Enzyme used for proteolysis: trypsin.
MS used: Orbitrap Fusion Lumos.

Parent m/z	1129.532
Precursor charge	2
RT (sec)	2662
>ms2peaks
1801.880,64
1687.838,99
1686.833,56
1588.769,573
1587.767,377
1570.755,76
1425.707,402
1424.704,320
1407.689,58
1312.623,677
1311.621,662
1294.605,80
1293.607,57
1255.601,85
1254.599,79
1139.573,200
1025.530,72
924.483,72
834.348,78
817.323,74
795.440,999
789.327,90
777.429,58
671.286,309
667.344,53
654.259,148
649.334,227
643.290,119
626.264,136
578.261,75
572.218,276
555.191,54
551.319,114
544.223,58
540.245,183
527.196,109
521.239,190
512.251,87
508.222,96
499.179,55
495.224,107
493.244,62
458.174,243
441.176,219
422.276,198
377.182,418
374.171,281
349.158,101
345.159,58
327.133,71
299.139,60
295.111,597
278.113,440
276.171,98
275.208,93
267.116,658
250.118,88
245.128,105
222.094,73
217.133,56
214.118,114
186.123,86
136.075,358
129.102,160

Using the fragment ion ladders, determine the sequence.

In neutral form, the 2+ precursor at m/z 1129.532 has a mass of 2257.049 Da.

y ladder, read from the C-terminal end, beginning with water plus a proton (19.018):
y2 275.208: +256.190 = maybe K + K
y3 422.276: +147.068 = F
y4 551.319: +129.043 = E
y6 795.440: +244.121 = a gap consistent with F + P, or L/I + M
y7 924.483: +129.043 = E
y8 1025.530: +101.047 = T
y9 1139.573: +114.043 = N
y10 1254.599: +115.026 = D
y11 1311.621: +57.022 = G
y12 1424.704: +113.083 = L/I
y13 1587.767: +163.063 = Y
y14 1686.833: +99.066 = V
The last y ion falls 571.22 short of MH+, which corresponds to a gap, not read here

The b series is read from the N-terminus and starts from a proton (1.007):
b2 295.111: +294.104 = a gap consistent with F + M(+15.99), or M + Y
b3 458.174: +163.063 = Y
b4 572.218: +114.044 = N
b5 671.286: +99.068 = V
b6 834.348: +163.062 = Y

The steps fix [294.104 Da]YNVYLGDNTE[244.121 Da]EF[256.190 Da], where a mass stands for residues that they leave open. I and L are not distinguished.

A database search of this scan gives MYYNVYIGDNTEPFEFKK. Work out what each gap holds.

MY weighs 294.104, for the gap of 294.104.
PF weighs 244.121, for the gap of 244.121.
KK weighs 256.190, for the gap of 256.190.
Calculated mass 2257.040 Da; observed 2257.049 Da.

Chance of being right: 99%
Ions assigned: {"129.10": "y1-18", "136.08": "Imm-Y", "186.12": "NV-28 internal", "214.12": "NV internal", "217.13": "PF-28 internal", "245.13": "PF internal", "250.12": "YN-28 internal", "267.12": "a2", "275.21": "y2", "276.17": "FK internal", "278.11": "YN internal", "295.11": "b2", "299.14": "YY-28 internal", "327.13": "YY internal", "374.17": "EPF internal", "377.18": "YNV internal", "422.28": "y3", "441.18": "YYN internal", "458.17": "b3", "521.24": "PFEF internal", "540.25": "YYNV internal", "544.22": "a4", "551.32": "y4", "555.19": "b4-17", "572.22": "b4", "643.29": "a5", "649.33": "PFEFK internal", "654.26": "b5-17", "671.29": "b5", "777.43": "y6-18", "795.44": "y6", "817.32": "b6-17", "834.35": "b6", "924.48": "y7", "1025.53": "y8", "1139.57": "y9", "1254.60": "y10", "1255.60": "y10 13C", "1293.61": "y11-18", "1294.61": "y11-17", "1311.62": "y11", "1312.62": "y11 13C", "1407.69": "y12-17", "1424.70": "y12", "1425.71": "y12 13C", "1570.76": "y13-17", "1587.77": "y13", "1588.77": "y13 13C", "1686.83": "y14", "1687.84": "y14 13C"}